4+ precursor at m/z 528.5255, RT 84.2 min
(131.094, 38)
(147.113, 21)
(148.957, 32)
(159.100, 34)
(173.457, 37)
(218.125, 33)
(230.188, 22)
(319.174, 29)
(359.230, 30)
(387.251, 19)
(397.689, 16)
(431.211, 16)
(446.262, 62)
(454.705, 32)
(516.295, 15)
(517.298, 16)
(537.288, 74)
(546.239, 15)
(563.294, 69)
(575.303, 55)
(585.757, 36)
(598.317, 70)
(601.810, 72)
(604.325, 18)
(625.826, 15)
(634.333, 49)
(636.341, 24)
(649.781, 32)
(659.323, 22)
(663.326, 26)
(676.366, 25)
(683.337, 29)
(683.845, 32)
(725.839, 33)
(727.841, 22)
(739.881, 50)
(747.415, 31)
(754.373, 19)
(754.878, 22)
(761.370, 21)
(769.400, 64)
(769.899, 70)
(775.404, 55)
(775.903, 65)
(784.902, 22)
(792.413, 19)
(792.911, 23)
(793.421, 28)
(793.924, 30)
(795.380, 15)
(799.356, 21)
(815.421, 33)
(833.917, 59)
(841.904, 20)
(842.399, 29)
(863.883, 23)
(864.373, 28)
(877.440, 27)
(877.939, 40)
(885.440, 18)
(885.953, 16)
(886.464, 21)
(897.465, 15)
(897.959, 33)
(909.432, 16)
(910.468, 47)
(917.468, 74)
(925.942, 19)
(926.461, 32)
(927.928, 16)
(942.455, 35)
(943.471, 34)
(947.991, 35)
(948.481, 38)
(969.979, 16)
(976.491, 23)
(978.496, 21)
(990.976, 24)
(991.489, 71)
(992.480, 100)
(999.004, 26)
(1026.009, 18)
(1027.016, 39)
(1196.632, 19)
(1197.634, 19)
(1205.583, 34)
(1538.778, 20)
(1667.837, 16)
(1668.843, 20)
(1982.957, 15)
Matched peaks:
z1+ 131.094
y1+ 147.113
z2+ 218.125
c2+ 230.188
z3+ 319.174
c3+ 359.230
c4+ 446.262
c9++ 537.288
z5+ 563.294
c5+ 575.303
z10++ 598.317
c10++ 601.810
z6+ 634.333
z11++ 676.366
c11++ 683.337
c11++ M+1 683.845
c12++ 739.881
z7+ 747.415
c7+ 761.370
z13++ 769.400
z13++ M+1 769.899
c13++ 775.404
c13++ M+1 775.903
z14++ 833.917
z15++ 877.440
z15++ M+1 877.939
c15++ 897.465
z8+ 910.468
c8+ 917.468
c16++ 947.991
c17++ 991.489
z10+H+ 1196.632
z10+H+ M+1 1197.634
z14+H+ 1667.837
z14+H+ M+1 1668.843
Top hit: VLESEEGRREYLAFPTSK [99%]
Elemental formula: C93H147N25O31 | Calculated monoisotopic mass: 2110.0695 Da | Error: +1.6 ppm | Protein match: Sphingomyelin phosphodiesterase 3 (Smpd3, Q9JJY3) | Protein positions: 569-586 | Residues the ladder does not order: V1-L2, E6-G7, F14-P15

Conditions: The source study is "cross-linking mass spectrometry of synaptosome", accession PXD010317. The sample was prepared from Mus musculus. Conditions of this sample: run type: fraction series; strain: C57BL/6; material: hippocampus; extract: synaptosome fraction; treatment: DSSO cross-linking; fraction: SCX fraction 18. Protein cleavage by trypsin. The mass spectrometer used was LTQ Orbitrap Elite, with ETD as the fragmentation method.